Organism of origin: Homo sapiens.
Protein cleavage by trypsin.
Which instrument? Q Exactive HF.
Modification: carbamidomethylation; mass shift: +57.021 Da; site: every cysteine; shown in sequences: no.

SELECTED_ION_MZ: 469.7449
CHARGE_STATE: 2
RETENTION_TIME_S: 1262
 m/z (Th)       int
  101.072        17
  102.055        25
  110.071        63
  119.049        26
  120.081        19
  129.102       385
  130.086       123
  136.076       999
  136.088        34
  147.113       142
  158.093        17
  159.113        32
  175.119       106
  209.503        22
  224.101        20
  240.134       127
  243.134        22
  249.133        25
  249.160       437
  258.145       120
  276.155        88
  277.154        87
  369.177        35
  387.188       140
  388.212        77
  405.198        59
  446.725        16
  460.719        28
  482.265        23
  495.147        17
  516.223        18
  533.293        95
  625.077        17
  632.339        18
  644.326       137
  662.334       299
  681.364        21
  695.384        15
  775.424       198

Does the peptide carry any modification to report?
Modifications to report: none.

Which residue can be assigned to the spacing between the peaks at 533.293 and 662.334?
A difference of 129.041 is observed; it matches glutamate (E), residue mass 129.043.

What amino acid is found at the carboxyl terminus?
Lysine, written K.

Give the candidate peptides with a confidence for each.
YLEKEEK - 0.99

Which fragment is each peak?
136.076: immonium Y | 249.160: a2 | 129.102: y1-18 | 662.334: y5 | 775.424: y6 | 147.113: y1 | 387.188: y3-18 | 644.326: y5-18 | 130.086: y1-17 | 258.145: y2-18 | 533.293: y4 | 276.155: y2 | 277.154: b2 | 388.212: y6^2+ | 405.198: y3 | 102.055: immonium E | 243.134: internal LE